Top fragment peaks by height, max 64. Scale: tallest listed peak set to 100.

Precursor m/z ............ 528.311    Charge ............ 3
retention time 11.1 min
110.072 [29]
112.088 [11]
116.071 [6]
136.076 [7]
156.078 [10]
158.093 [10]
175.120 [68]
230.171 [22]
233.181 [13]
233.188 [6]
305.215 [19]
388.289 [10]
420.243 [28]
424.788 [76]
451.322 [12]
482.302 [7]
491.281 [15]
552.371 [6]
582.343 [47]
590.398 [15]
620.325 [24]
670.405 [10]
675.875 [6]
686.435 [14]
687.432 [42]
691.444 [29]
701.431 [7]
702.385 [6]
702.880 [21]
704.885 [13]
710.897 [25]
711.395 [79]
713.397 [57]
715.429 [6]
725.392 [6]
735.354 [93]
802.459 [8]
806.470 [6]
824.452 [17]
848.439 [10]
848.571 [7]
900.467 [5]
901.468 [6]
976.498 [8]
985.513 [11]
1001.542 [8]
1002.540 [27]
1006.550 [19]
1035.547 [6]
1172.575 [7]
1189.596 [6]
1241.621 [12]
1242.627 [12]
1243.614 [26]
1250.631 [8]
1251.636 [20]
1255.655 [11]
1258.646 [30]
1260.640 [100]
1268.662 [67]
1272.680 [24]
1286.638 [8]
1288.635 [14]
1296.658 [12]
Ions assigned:
* 175.12 = y1
* 848.57 = y4
* 424.79 = y4++
* 482.30 = y5++
* 582.34 = y7++
* 420.24 = b1
* 491.28 = b2
* 620.33 = b3
* 735.35 = b4
* 848.44 = b5
* 976.50 = b6
* 158.09 = y1-NH3
* 590.40 = y2-NH3
* 112.09 = imm. R-NH3
* 305.22 = tag ion
Candidate sequences: {"(tmtpro)-DAEDLQK(tmtpro)R": "99%"}
Calculated monoisotopic mass: 1581.8972 Da | Explained intensity: 32% | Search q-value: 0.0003 | Protein's organism: Mus musculus

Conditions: The sample analysed here came from Mus musculus. Sample conditions: run type: fraction series; material: white adipose tissue; fraction: basic pH reverse phase fraction 19. For digestion, trypsin was used. Spectra from Q Exactive HF, fragmentation method HCD.